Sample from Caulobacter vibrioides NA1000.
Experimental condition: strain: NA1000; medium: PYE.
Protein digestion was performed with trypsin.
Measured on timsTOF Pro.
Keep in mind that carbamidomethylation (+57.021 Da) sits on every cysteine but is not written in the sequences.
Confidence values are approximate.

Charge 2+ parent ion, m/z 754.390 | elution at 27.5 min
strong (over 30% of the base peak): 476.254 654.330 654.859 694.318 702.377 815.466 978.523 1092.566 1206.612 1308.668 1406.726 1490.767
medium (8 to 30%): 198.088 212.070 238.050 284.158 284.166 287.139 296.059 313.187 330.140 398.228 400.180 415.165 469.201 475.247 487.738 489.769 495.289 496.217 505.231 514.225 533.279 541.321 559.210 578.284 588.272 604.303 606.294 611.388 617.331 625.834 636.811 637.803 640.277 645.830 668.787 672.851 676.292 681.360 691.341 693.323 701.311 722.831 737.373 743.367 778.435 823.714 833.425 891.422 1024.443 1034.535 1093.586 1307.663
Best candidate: TVTNNYINIAEQK (99%)
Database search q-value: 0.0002
Protein: TonB-dependent outer membrane receptor (CCNA_01155, A0A0H3C8S1)
Peptide ends: one end was not made by the enzyme
Residues the ladder does not order: N8-I9, A10-K13
Fragment annotation: b3-18 at 284.16; int(TNN) at 330.14; y4 at 475.25; y8^2 at 489.77; y11-17^2 at 645.83; y11^2 at 654.33; b6-17 at 676.29; b6 at 693.32; y6 at 702.38; y7 at 815.47; y8 at 978.52; y9 at 1092.57; y10 at 1206.61; y11 at 1307.66; y11 13C at 1308.67; y12 at 1406.73